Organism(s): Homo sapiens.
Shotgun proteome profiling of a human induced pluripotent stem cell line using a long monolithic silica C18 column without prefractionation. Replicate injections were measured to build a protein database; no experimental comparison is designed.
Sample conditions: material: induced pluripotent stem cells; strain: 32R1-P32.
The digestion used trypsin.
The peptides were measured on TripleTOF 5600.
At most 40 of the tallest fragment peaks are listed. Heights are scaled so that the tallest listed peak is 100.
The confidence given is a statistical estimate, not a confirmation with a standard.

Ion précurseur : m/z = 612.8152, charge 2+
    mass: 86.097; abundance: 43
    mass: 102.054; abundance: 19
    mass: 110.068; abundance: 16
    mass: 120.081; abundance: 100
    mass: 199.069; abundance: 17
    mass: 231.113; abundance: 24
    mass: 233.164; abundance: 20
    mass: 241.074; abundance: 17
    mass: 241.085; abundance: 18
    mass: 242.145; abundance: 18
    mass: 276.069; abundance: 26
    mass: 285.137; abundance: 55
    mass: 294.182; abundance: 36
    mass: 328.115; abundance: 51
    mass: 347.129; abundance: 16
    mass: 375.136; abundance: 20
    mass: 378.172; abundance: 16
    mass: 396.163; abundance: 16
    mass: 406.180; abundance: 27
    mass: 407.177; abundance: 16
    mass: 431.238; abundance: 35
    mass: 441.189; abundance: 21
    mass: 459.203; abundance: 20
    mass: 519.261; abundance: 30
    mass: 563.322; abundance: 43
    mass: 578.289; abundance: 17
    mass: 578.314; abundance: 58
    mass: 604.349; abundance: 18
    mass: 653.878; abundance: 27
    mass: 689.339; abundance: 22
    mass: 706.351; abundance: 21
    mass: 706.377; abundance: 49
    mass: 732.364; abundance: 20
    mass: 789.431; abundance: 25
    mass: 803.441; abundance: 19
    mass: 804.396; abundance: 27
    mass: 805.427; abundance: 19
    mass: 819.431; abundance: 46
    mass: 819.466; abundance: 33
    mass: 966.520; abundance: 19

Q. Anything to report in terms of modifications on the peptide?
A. Yes, namely cyclisation to pyroglutamate on the N-terminus.

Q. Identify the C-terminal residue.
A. Lysine, written K.

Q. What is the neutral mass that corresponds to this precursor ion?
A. Neutral mass: 1223.616 Da; formula: (m/z − 1.00728) × 2.

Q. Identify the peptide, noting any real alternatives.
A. {"[Gln->pyro-Glu]-QFFLQFHFK": "99%"}

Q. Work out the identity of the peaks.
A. {"86.097": "imm. L/I", "120.081": "imm. F", "231.113": "a2", "285.137": "int(FH)", "294.182": "y2", "406.180": "b3", "431.238": "y3", "519.261": "b4", "578.314": "y4", "689.339": "y5-NH3", "706.377": "y5", "819.466": "y6", "966.520": "y7"}

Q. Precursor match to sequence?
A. Calculation gives m/z 612.8137, hence an error of +2.5 ppm.

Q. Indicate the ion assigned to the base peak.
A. The peak at m/z 120.081 is imm. F: the immonium ion of phenylalanine.

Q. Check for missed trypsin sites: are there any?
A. No site was missed.